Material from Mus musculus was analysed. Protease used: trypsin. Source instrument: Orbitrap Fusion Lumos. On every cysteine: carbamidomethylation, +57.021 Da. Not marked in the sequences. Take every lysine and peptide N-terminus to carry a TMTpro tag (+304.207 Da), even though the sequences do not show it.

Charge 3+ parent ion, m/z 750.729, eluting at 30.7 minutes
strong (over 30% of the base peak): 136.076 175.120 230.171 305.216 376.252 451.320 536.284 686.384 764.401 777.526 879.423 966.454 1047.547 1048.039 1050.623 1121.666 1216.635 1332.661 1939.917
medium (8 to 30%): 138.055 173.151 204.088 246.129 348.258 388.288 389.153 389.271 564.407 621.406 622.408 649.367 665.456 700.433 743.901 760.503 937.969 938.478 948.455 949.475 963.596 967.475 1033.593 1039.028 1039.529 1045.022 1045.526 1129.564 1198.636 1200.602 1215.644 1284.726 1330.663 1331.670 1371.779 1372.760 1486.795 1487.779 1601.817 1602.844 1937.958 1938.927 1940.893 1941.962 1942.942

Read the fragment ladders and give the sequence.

Given a precursor m/z of 750.729 and a charge of 3+, the neutral mass equals 2249.165 Da.

y ions, from the C-terminus, starting at water plus a proton (19.018):
y1 175.120: +156.102 = R
y 777.526: +602.406 = residues left unassigned
y 963.596: +186.070 = a gap that may be W, or A + D, or E + G (this step gives no order)
y 1050.623: +87.027 = S
y 1121.666: +71.043 = A
y 1284.726: +163.060 = Y
y 1486.795: +202.069 = a gap that may be A + M, or D + S (this step gives no order)
y 1601.817: +115.022 = D
MH+ exceeds the last y ion by 648.36, corresponding to residues left unassigned

b ladder as read from the N-terminus, with a proton (1.007) as the base:
b1 376.252: +375.245 = A with the terminal +304.21
b2 536.284: +160.032 = C(+57.02)
b3 649.367: +113.083 = L/I
b4 764.401: +115.034 = D
b5 879.423: +115.022 = D
b6 966.454: +87.031 = S

What the steps support is ACLDDSYAS[186.070][602.406]R; they leave the rest open. Leu and Ile weigh the same, so both are written L.

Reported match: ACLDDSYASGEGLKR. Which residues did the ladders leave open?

186.070: GE, 186.064 by calculation
602.406: GLK[TMTpro], 602.408 by calculation
Peptide mass: 2249.161 Da (calculated).

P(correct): 0.99
Marked peaks:
136.076,Y immonium
175.120,y1
376.252,b1
879.423,b5
536.284,b2
1121.666,y8
1050.623,y7
777.526,y4
305.216,tag ion
764.401,b4
966.454,b6
686.384,y10²⁺
348.258,a1
649.367,b3
743.901,y11²⁺
963.596,y6
948.455,b6-H2O
938.478,y14²⁺ isotope
1486.795,y11
389.271,y4²⁺
1033.593,y7-NH3
1601.817,y12
1284.726,y9
760.503,y4-NH3
937.969,y14²⁺
389.153,int(CLD)